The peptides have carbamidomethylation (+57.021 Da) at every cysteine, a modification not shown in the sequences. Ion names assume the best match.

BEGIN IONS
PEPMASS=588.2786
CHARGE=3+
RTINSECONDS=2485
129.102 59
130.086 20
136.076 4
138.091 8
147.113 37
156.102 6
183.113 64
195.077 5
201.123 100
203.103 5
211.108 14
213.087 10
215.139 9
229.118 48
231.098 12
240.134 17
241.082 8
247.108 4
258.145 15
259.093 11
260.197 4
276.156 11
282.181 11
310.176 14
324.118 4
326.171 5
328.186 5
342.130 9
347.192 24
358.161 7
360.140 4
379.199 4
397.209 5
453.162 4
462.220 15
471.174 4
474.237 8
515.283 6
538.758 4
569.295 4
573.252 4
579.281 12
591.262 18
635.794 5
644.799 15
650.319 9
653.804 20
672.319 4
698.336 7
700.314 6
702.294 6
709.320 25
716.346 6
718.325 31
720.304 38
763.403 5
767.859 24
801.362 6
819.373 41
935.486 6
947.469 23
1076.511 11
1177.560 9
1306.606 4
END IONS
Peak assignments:
m/z 147.113: y1
m/z 276.156: y2
m/z 347.192: y3
m/z 462.220: y4
m/z 591.262: y5
m/z 720.304: y6
m/z 819.373: y7
m/z 947.469: y8
m/z 474.237: y8^2
m/z 1076.511: y9
m/z 538.758: y9^2
m/z 1177.560: y10
m/z 1306.606: y11
m/z 653.804: y11^2
m/z 718.325: y12^2
m/z 767.859: y13^2
m/z 229.118: b2
m/z 328.186: b3
m/z 129.102: y1-18
m/z 130.086: y1-17
m/z 258.145: y2-18
m/z 573.252: y5-18
m/z 702.294: y6-18
m/z 801.362: y7-18
m/z 644.799: y11-18^2
m/z 709.320: y12-18^2
m/z 211.108: b2-18
m/z 310.176: b3-18
m/z 700.314: b12-17^2
m/z 201.123: a2
m/z 203.103: internal ET-28
m/z 213.087: internal ET-18
m/z 231.098: internal ET
m/z 241.082: internal EE-18
m/z 259.093: internal EE
m/z 342.130: internal EET-18
m/z 358.161: internal VEE
m/z 360.140: internal EET
Interpretation: EVVEETEKVEEDAEK
Match probability: 0.99
Formula: C73H119N17O33
Theoretical neutral mass: 1761.8156 Da
Precursor mass error: -0.9 ppm
Explained intensity: 77%
Cleavages seen: 13 of 14
Measured neutral mass: 1761.814 Da
Stretches of unproven order: E1-V2

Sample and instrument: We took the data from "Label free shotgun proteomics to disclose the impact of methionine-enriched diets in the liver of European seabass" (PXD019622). organism=Dicentrarchus labrax. Conditions of this sample: material: liver; time: 85 days of feeding. The peptides result from digestion with trypsin. The peptides were measured on Q Exactive.